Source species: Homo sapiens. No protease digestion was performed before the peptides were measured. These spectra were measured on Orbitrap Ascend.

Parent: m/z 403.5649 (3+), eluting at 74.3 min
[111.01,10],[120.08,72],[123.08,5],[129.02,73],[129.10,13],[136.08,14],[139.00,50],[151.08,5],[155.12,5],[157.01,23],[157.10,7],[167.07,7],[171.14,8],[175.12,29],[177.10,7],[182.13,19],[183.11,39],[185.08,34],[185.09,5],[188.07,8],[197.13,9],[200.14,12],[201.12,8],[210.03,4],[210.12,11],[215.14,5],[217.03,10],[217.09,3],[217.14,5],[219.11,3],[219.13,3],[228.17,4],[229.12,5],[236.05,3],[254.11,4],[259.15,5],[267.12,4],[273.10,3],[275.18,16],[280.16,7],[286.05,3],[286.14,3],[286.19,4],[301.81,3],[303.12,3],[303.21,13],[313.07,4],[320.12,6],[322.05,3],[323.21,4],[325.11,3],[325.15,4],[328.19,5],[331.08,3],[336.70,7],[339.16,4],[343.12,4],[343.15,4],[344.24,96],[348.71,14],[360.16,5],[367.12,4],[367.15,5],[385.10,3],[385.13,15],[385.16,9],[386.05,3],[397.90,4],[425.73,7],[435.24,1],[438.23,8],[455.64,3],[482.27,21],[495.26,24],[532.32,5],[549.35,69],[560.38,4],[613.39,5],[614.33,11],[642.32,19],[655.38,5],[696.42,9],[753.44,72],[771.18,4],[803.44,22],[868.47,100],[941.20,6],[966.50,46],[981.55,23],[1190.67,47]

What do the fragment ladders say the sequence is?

The precursor at m/z 403.5649 with charge 3+ has a neutral mass of 1207.673 Da.

y series from the C-terminal end, starting value H2O + H+ (19.018):
y1 175.12: +156.10 = R
y2 303.21: +128.09 = K
y4 549.35: +246.14 = a gap that fits F + V (order open)
y5 696.42: +147.07 = F
y6 753.44: +57.02 = G
y7 868.47: +115.03 = D
y8 981.55: +113.08 = L/I
What remains between the final y ion and the whole peptide (MH+)? 227.13 = a gap that fits A + R, or L/I + N, or Q + V (order open)

The steps fix <gap 227.13>LDGF<gap 246.14>KR, where a mass stands for residues that they leave open. Mass does not tell L from I, so L stands for either.

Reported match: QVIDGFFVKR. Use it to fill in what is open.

227.13 = QV (calculated 227.127)
246.14 = FV (calculated 246.137)
Total: 1207.671 Da calculated, 1207.673 Da from the precursor.

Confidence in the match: 99%
Annotated peaks:
175.12: y(1)
303.21: y(2)
549.35: y(4)
275.18: y(4) 2+
696.42: y(5)
348.71: y(5) 2+
753.44: y(6)
868.47: y(7)
981.55: y(8)
286.19: y(2)-NH3
532.32: y(4)-NH3
425.73: y(7)-H2O 2+
482.27: y(8)-H2O 2+
210.12: b(2)-H2O
323.21: b(3)-H2O
438.23: b(4)-H2O
495.26: b(5)-H2O
642.32: b(6)-H2O
200.14: a(2)
201.12: internal-ID-CO
228.17: internal-VK
229.12: internal-ID
286.14: internal-IDG
320.12: internal-DGF
328.19: internal-VID
120.08: imm. F